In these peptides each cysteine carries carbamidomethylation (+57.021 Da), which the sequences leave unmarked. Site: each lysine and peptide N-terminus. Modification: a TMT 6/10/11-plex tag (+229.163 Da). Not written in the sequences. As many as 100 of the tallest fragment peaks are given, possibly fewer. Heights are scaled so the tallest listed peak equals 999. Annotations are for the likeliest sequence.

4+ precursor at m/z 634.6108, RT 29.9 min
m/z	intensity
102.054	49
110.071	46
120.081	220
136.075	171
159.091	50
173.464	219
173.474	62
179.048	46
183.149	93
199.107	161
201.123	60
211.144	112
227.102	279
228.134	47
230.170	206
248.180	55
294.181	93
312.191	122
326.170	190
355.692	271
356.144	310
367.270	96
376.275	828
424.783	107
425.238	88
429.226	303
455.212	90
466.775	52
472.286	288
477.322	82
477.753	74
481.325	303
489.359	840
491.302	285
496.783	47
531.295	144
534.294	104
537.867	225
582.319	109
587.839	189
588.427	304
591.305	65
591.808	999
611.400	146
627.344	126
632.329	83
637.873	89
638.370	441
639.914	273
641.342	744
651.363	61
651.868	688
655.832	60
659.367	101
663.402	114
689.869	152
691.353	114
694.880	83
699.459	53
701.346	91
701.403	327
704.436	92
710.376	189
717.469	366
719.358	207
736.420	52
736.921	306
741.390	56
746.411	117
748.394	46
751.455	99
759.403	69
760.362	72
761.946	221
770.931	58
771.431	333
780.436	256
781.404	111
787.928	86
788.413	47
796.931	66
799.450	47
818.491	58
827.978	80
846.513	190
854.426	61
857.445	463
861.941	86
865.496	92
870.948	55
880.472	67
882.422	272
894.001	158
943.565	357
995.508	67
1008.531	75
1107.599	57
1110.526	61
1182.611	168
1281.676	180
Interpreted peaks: E immonium 102.054; H immonium 110.071; F immonium 120.081; internal-PI-CO 183.149; internal-TP 199.107; internal-PI 211.144; internal-PE 227.102; intact tag 230.170; internal-PLT-H2O 294.181; internal-PLT 312.191; internal-PID 326.170; b5++ 355.692; internal-PEE 356.144; y1 376.275; internal-PIDV 425.238; b6++ 429.226; internal-PEEV 455.212; y6++ 472.286; b7++ 477.753; y2 489.359; b8++ 534.294; b4 582.319; y3 588.427; b9++ 591.808; b10++ 641.342; b11++ 689.869; y4-H2O 699.459; b5 710.376; y4 717.469; b12++ 746.411; b13-H2O++ 787.928; b13-NH3++ 788.413; b13++ 796.931; y5 846.513; b6 857.445; y6 943.565; b9 1182.611; b10 1281.676
Top hit: TGGHQFPIDVPLTPEEVLK, 99%
PTMs: only the fixed ones
Elemental formula: C111[13C]8H189N25[15N]2O33
Theoretical neutral mass: 2534.4150 Da
Cleavages seen: 15 of 18
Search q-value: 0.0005
Protein: Peroxisomal hydratase-dehydrogenase-epimerase (CTHT_0039010, G0S3V4)
Protein positions: 547-565
Species: Chaetomium thermophilum
Residues whose order the peaks leave open: T1-H4

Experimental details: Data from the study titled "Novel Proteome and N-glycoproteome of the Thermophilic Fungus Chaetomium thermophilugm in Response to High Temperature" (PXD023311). The biological source of the sample is Thermochaetoides thermophila. The sample: strain: CGMCC 3.17990; material: mycelium; medium: CCM medium; time: 3 days growth; temperature: 30, 50 and 55 °C mixed in one TMT set; fraction: 2. Protease for the digest: trypsin. Recorded with HCD fragmentation (instrument: Q Exactive Plus).